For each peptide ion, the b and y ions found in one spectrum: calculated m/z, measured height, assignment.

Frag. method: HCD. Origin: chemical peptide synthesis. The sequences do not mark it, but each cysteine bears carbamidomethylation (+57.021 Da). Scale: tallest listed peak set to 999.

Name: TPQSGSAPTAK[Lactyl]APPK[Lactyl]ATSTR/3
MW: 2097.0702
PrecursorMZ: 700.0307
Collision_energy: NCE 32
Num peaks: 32
175.12 83 y1
199.11 29 b2
363.20 10 y3
368.20 8 y6²⁺
414.20 4 b4
416.73 113 y7²⁺
464.25 21 y4
465.26 904 y8²⁺
471.22 11 b5
500.77 53 y9²⁺
535.28 35 y5
549.77 56 b11²⁺
558.25 19 b6
585.29 15 b12²⁺
629.29 133 b7
726.34 3 b8
735.40 23 y6
735.40 23 y13²⁺
814.44 1 y15²⁺
827.39 47 b9
832.45 171 y7
868.45 3 b17²⁺
886.46 4 y17²⁺
898.43 91 b10
929.51 999 y8
962.49 3 b19²⁺
1000.54 118 y9
1098.54 18 b11
1169.58 41 b12
1200.66 24 y10
1266.63 1 b13
1271.70 9 y11

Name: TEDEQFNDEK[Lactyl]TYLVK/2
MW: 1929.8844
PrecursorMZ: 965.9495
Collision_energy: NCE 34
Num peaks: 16
147.11 698 y1
231.10 854 b2
246.18 751 y2
346.12 999 b3
359.27 574 y3
475.17 342 b4
522.33 611 y4
603.23 121 b5
623.38 677 y5
750.29 147 b6
823.49 354 y6
952.53 390 y7
1067.56 361 y8
1181.60 601 y9
1328.67 634 y10
1456.73 185 y11

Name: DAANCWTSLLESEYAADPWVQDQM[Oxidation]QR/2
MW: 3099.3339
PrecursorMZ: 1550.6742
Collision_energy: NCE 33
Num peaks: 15
175.12 135 y1
258.11 49 b3
303.18 70 y2
372.15 60 b4
450.21 54 y3
578.27 242 y4
693.30 92 y5
821.36 313 y6
920.43 117 y7
1203.56 999 y9
1318.58 224 y10
1389.62 124 y11
1460.66 157 y12
1623.72 67 y13
1839.80 53 y15

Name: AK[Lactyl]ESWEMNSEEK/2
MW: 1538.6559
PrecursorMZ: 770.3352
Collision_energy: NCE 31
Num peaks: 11
147.11 353 y1
272.16 999 b2
276.16 150 y2
401.20 102 b3
405.20 38 y3
488.24 117 b4
492.23 287 y4
606.27 167 y5
737.31 98 y6
866.36 170 y7
1139.47 137 y9